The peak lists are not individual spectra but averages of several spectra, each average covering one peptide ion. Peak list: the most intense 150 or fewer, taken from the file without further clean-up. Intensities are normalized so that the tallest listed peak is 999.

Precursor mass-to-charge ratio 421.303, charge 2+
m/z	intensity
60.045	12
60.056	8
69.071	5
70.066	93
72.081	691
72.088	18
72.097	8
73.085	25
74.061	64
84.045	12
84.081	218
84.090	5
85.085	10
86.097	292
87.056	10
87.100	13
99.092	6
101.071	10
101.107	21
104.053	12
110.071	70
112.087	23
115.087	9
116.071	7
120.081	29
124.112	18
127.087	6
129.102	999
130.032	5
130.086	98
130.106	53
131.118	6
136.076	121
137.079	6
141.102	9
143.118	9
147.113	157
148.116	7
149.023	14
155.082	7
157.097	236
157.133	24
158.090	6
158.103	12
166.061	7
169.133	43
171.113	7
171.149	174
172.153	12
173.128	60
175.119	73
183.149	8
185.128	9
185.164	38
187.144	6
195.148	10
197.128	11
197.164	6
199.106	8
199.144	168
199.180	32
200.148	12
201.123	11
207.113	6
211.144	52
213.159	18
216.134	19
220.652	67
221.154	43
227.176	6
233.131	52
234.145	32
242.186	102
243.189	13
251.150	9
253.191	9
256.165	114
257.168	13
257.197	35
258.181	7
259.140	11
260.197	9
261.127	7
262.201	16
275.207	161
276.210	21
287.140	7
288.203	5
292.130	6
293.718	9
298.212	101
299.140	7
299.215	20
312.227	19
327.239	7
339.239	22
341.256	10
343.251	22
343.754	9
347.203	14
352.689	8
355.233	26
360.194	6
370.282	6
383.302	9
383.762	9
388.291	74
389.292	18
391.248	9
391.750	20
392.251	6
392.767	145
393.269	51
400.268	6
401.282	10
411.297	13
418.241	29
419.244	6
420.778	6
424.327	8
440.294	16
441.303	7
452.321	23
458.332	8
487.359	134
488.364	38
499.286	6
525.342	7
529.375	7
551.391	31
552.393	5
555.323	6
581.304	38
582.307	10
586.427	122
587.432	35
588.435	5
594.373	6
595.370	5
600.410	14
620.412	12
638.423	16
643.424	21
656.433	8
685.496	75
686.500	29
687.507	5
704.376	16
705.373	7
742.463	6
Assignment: RVVVIKK (very strong)
Theoretical neutral mass: 840.5909 Da | Share of listed intensity explained: 56% | Protein match: Na(+)/H(+) exchange regulatory cofactor NHE-RF3 (Pdzk1, Q9JIL4) | Protein's organism: Mus musculus | Stretches of unproven order: none
What each peak is: imm(V) = 72.08, imm(V) 13C = 73.09, imm(K-NH3) = 84.08, imm(K-NH3) 13C = 85.09, imm(L/I) = 86.10, imm(L/I) 13C = 87.10, imm(K) = 101.11, imm(R-NH3) = 112.09, y1-H2O = 129.10, y1-NH3 = 130.09, y1-H2O 13C = 130.11, y1 = 147.11, y1 13C = 148.12, y2-H2O = 257.20, y2-NH3 = 258.18, y2 = 275.21, y2 13C = 276.21, y5++ = 293.72, internal VVV = 298.21, internal VVV 13C = 299.22, internal VVI = 312.23, internal VIK = 341.26, y6++ = 343.25, y6++ 13C = 343.75, y3-H2O = 370.28, y3 = 388.29, y3 13C = 389.29, internal VVVI = 411.30, y4 = 487.36, y4 13C = 488.36, y5 = 586.43, y5 13C = 587.43, y5 13C2 = 588.44, y6 = 685.50, y6 13C = 686.50, y6 13C2 = 687.51

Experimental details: Species sampled: Mus musculus. Peptides were fragmented with HCD.